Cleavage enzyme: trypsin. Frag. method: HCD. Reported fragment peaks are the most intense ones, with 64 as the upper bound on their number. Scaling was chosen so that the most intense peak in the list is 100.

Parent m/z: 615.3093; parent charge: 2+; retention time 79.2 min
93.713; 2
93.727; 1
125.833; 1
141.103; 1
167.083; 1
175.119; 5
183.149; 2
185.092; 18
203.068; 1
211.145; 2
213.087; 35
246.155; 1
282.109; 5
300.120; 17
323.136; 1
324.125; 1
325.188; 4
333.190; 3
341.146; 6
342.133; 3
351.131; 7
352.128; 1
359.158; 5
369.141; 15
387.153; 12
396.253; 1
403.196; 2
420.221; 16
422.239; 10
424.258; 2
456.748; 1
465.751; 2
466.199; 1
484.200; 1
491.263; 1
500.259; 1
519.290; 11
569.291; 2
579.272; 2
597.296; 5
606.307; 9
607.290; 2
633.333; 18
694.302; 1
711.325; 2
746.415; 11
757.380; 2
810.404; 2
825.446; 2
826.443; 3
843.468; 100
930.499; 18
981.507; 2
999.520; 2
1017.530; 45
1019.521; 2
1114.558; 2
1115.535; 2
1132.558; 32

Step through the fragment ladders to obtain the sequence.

At charge 2+, a precursor m/z of 615.3093 gives a neutral mass of 1228.604 Da.

y ladder from the C-terminus, baseline water + proton = 19.018:
y1 175.119: +156.101 = R
y2 246.155: +71.036 = A
y3 333.190: +87.035 = S
y4 420.221: +87.031 = S
y5 519.290: +99.069 = V
y6 633.333: +114.043 = N
y7 746.415: +113.082 = L/I
y8 843.468: +97.053 = P
y9 930.499: +87.031 = S
y10 1017.530: +87.031 = S
y11 1132.558: +115.028 = D
Mass difference, last y ion to MH+: 97.05 = P

b series, reading in from the N-terminus, initial value a proton (1.007):
b2 213.087: +212.080 = a mass that would fit D + P
b3 300.120: +87.033 = S
b4 387.153: +87.033 = S
b5 484.200: +97.047 = P
b6 597.296: +113.096 = L/I
b7 711.325: +114.029 = N
b8 810.404: +99.079 = V

The matched sequence, PDSSPLNVSSAR, has a theoretical mass of 1228.605 Da. The steps do not tell L from I, so the letters chosen there are not shown by the ladders.

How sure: 0.99
Peak annotations: y1 (175.119); y2 (246.155); y3 (333.190); y4 (420.221); y5 (519.290); y6 (633.333); y7 (746.415); y8 (843.468); y8^2 (422.239); y9 (930.499); y9^2 (465.751); y10 (1017.530); y11 (1132.558); b2 (213.087); b3 (300.120); b4 (387.153); b5 (484.200); b6 (597.296); b7 (711.325); b8 (810.404); y4-NH3 (403.196); y8-H2O (825.446); y8-NH3 (826.443); y9-H2O^2 (456.748); y10-H2O (999.520); y10-H2O^2 (500.259); y11-H2O (1114.558); y11-NH3 (1115.535); b3-H2O (282.109); b4-H2O (369.141); b5-H2O (466.199); b6-H2O (579.272); b7-NH3 (694.302); a2 (185.092); a4 (359.158); a6 (569.291); p-H2O^2 (606.307); int(PL-CO) (183.149); int(PL) (211.145); int(PLN) (325.188); int(PLNV) (424.258)